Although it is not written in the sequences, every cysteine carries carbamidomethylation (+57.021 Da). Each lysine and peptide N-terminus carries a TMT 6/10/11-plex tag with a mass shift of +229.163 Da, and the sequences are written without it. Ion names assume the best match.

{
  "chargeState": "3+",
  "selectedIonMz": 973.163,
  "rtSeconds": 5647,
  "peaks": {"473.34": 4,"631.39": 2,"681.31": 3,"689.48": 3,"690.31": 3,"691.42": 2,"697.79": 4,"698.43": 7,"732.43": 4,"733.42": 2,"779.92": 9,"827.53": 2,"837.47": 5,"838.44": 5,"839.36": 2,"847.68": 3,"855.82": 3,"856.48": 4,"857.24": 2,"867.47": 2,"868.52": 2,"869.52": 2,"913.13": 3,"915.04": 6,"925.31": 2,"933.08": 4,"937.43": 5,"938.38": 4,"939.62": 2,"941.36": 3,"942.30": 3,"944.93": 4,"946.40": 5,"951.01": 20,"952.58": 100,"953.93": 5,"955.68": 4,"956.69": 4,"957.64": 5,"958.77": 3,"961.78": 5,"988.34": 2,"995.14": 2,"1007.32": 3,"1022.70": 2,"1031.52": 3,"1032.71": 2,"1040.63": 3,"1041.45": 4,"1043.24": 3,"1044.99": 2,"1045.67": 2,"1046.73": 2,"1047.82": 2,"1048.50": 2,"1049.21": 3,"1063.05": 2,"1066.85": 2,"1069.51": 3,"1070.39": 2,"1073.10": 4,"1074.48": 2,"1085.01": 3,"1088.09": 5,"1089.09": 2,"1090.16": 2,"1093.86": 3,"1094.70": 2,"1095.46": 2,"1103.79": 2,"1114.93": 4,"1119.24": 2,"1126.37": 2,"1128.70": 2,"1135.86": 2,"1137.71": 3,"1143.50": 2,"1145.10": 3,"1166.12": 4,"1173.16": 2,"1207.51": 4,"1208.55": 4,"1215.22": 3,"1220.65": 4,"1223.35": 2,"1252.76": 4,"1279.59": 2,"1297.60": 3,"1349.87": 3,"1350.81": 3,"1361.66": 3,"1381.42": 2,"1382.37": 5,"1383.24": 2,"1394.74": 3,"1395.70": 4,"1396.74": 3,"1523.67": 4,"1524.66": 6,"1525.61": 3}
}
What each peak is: {"473.34": "y2 +PK", "631.39": "y4 +GT", "732.43": "y5 +T", "869.52": "y6 +H", "1394.74": "y12", "690.31": "b4", "837.47": "b5 +F", "1395.70": "b11", "1523.67": "b12 +Q", "733.42": "y5+i", "1396.74": "b11+i"}
ID: MSLEFPTGDSTQPNGGLSHTGTPK
Assignment confidence: near certain
Modified residues: only the fixed ones
Elemental formula: C120[13C]8H203N31[15N]2O42S
Bonds covered: 8 of 23
Protein: Endophilin-A1 (SH3GL2, Q99962)
Residues: 261-284

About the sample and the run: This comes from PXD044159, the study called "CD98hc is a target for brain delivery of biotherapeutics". The biological material was derived from Homo sapiens. Brain capillaries lysed in DDM buffer, sonicated, reduced/alkylated, TCA-precipitated, LysC/trypsin digested, TMT 10-plex labelled, pooled, high-pH reversed-phase fractionated into 8 fractions; LC-MS2/MS3 on Orbitrap Fusion. Digestion of the proteins employed trypsin. The fragmentation method was CID, and the measurements were made on Orbitrap Fusion. Fragments were measured at unit resolution, so match them within 0.5 m/z.